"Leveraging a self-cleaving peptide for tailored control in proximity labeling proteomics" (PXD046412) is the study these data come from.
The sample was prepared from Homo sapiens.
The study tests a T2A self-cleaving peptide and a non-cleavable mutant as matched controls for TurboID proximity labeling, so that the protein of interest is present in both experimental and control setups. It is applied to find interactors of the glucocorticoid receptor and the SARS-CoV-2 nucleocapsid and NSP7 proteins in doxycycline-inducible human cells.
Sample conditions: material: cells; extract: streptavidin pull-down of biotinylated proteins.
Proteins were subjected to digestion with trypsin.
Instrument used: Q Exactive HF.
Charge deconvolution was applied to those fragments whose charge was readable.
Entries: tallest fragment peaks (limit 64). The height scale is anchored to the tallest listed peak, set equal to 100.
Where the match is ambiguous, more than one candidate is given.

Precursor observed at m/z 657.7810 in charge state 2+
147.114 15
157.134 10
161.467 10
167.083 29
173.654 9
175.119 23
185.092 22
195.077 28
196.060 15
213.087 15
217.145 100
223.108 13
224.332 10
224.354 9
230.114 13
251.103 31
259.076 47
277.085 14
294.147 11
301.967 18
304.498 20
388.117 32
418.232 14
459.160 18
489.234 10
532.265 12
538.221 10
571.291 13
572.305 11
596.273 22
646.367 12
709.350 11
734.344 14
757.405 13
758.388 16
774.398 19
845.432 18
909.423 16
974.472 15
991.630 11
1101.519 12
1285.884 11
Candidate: EM[+15.9949]EAELNSTM[+15.9949]K - 99%
PTMs: oxidation on M2 and oxidation on M10 | Formula: C51H87N13O23S2 | Theoretical neutral mass: 1313.5479 Da | Explained intensity: 35% | Bond coverage: 6 of 10 | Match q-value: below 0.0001 | Protein match: E2F-associated phosphoprotein (EAPP, Q56P03) | Protein positions: 64-74 | Neutral mass: 1313.547 Da | Residues the ladder does not order: E1-M2, A4-E5, N7-T9
Peak labels: y1 at 147.114, b2-CH4SO at 213.087, b2-H2O at 259.076, b2 at 277.085, y2 at 294.147, b3-H2O at 388.117, y4-CH4SO at 418.232, b4-H2O at 459.160, y5 at 596.273, y6 at 709.350, y7-CH4SO at 774.398, y8-CH4SO at 845.432, y8 at 909.423, y9-CH4SO at 974.472